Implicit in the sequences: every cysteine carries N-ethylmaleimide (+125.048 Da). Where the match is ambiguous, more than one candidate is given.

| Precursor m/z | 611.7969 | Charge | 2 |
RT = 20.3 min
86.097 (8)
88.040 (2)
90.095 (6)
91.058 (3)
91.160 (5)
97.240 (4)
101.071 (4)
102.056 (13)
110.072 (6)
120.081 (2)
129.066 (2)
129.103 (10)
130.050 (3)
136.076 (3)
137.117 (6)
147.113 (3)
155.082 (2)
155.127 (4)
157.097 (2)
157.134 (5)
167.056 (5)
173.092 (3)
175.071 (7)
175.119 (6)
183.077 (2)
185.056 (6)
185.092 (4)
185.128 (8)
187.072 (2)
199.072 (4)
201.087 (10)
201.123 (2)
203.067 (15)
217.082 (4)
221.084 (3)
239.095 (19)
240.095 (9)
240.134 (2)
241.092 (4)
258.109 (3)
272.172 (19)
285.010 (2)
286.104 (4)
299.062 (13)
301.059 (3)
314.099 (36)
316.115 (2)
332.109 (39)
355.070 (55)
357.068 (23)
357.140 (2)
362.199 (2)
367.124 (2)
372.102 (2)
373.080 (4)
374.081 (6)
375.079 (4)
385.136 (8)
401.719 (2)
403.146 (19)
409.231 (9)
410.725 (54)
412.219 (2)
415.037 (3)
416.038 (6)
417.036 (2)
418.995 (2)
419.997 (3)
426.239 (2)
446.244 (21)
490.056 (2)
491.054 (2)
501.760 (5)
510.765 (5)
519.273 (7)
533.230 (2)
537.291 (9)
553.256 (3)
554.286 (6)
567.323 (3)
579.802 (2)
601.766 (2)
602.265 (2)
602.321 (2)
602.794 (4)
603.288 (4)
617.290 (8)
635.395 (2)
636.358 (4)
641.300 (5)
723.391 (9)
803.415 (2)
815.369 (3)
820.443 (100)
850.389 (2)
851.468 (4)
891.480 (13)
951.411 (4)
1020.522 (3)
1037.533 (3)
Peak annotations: 175.12 = y1 +R | 272.17 = y2 +P | 409.23 = y3 +H | 537.29 = y4 +Q | 636.36 = y5 +V | 723.39 = y6 +S | 362.20 = y6++ | 820.44 = y7 +P | 410.73 = y7++ | 891.48 = y8 +A | 446.24 = y8++ | 1020.52 = y9 +E | 510.77 = y9++ | 554.29 = y10++ +S | 203.07 = b2 +DS | 332.11 = b3 +E | 403.15 = b4 +A | 951.41 = b9 | 803.42 = y7-NH3 | 401.72 = y7-H2O++ | 501.76 = y9-H2O++ | 185.06 = b2-H2O | 314.10 = b3-H2O | 385.14 = b4-H2O | 88.04 = a1 | 175.07 = a2 | 602.79 = precursor-H2O++ | 603.29 = precursor-NH3++ | 157.10 = internal PS-CO | 173.09 = internal EA-CO | 183.08 = internal EA-H2O | 185.09 = internal PS | 199.07 = internal SE-H2O | 201.09 = internal EA | 217.08 = internal SE | 412.22 = internal PSVQ | 101.07 = Q immonium | 102.06 = E immonium | 110.07 = H immonium
Candidate: DSEAPSVQHPR
P(correct): 0.99
Modifications: none; Formula: C50H79N17O19; Error: +4.4 ppm; Intensity explained: 60%; Bond coverage: 10 of 10; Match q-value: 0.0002; Precursor neutral mass: 1221.579 Da

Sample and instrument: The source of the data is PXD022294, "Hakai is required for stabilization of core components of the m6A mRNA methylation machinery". This sample is of Drosophila melanogaster origin. Recorded for this sample: strain: S2R+; material: cells; silac mix: Hakai knockdown (heavy) vs lacZ control knockdown (light), forward. Proteins were subjected to digestion with trypsin. Spectra from Q Exactive Plus, fragmentation method HCD.